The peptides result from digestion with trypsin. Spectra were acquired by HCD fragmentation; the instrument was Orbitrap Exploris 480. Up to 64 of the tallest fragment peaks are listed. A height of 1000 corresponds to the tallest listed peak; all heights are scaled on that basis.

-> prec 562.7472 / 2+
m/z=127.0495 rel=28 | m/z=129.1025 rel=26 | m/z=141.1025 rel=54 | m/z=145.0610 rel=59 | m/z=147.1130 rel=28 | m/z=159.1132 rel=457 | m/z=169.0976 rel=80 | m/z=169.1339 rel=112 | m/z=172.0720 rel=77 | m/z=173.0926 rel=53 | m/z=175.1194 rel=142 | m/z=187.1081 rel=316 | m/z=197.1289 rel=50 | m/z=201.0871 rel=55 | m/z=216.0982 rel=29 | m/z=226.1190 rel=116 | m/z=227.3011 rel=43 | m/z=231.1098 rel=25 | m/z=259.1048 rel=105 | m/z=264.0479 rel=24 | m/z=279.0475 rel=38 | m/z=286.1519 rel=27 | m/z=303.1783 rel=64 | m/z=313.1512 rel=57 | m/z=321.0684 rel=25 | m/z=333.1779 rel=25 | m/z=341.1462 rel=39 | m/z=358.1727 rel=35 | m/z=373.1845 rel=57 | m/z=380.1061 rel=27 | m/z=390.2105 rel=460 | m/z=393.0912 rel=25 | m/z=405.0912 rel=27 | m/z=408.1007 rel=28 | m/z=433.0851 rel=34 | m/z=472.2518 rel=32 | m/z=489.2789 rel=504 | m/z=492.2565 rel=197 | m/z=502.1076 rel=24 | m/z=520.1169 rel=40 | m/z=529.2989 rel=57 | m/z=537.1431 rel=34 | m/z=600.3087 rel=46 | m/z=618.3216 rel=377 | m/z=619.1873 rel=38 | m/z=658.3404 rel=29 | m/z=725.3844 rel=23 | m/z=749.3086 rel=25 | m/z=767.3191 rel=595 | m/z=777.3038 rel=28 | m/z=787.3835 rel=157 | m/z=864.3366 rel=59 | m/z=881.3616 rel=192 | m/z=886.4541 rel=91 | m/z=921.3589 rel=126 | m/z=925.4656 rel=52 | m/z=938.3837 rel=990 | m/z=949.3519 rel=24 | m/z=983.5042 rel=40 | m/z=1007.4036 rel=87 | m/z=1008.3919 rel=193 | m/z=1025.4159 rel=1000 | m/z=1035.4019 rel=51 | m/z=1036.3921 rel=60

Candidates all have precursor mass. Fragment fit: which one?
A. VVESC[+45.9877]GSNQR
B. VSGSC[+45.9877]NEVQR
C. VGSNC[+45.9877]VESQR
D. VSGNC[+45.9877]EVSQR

Answer: D
b and y ions matched in the spectrum: 3 for A, 6 for B, 8 for C and 11 for D.

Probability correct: 0.99
Interpreted peaks: 127.05 [internal SG-H2O] | 145.06 [internal SG] | 159.11 [a2] | 169.10 [b2-H2O] | 172.07 [internal GN] | 175.12 [y1] | 187.11 [b2] | 216.10 [internal SQ] | 226.12 [b3-H2O] | 259.10 [internal SGN] | 264.05 [internal NC[+45.9877]] | 279.05 [internal C[+45.9877]E] | 286.15 [y2-NH3] | 303.18 [y2] | 321.07 [internal GNC[+45.9877]] | 341.15 [b4-NH3] | 358.17 [b4] | 373.18 [y3-NH3] | 390.21 [y3] | 393.09 [internal NC[+45.9877]E] | 408.10 [internal SGNC[+45.9877]] | 472.25 [y4-NH3] | 489.28 [y4] | 600.31 [y5-H2O] | 618.32 [y5] | 619.19 [b6-NH3] | 749.31 [y6-H2O] | 767.32 [y6] | 864.34 [y7-NH3] | 881.36 [y7] | 921.36 [y8-NH3] | 938.38 [y8] | 1007.40 [y9-H2O] | 1008.39 [y9-NH3] | 1025.42 [y9]